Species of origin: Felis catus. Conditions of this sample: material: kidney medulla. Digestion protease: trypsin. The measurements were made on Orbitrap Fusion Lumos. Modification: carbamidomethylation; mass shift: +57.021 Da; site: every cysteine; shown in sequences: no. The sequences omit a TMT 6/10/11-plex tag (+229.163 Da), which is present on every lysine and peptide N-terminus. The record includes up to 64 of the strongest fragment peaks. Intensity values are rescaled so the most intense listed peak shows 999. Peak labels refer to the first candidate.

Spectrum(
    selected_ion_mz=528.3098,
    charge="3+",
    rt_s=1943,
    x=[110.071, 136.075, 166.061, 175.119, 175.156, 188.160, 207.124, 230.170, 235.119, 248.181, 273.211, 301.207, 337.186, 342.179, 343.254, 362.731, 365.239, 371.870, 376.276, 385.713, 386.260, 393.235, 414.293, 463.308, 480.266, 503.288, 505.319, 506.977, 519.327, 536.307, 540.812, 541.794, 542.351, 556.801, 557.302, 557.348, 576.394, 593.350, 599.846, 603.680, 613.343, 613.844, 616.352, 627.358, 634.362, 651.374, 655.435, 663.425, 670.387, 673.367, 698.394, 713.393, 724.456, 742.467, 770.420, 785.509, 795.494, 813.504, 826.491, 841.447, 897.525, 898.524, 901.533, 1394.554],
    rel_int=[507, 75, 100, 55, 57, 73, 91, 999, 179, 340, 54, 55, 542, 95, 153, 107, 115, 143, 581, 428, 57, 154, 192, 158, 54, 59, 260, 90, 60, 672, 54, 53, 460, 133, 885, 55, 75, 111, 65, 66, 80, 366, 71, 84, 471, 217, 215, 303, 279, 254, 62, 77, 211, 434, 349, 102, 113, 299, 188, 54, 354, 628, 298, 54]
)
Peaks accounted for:
| m/z | ion |
|---|---|
| 110.071 | imm(H) |
| 230.170 | tag ion |
| 337.186 | y3^2 |
| 343.254 | b1 |
| 376.276 | y1 |
| 385.713 | y4^2 |
| 414.293 | b2 |
| 536.307 | y2 |
| 542.351 | b3 |
| 655.435 | b4 |
| 673.367 | y3 |
| 724.456 | b5-H2O |
| 742.467 | b5 |
| 770.420 | y4 |
| 785.509 | a6 |
| 795.494 | b6-H2O |
| 813.504 | b6 |
Plausible peptides:
* IAQLSAPHCK | 99%
Mods: only the fixed ones | Chemical formula: C64[13C]8H121N17[15N]2O18S | Monoisotopic mass: 1581.9067 Da | Precursor mass error: +0.6 ppm | Explained intensity: 46% | Measured neutral mass: 1581.908 Da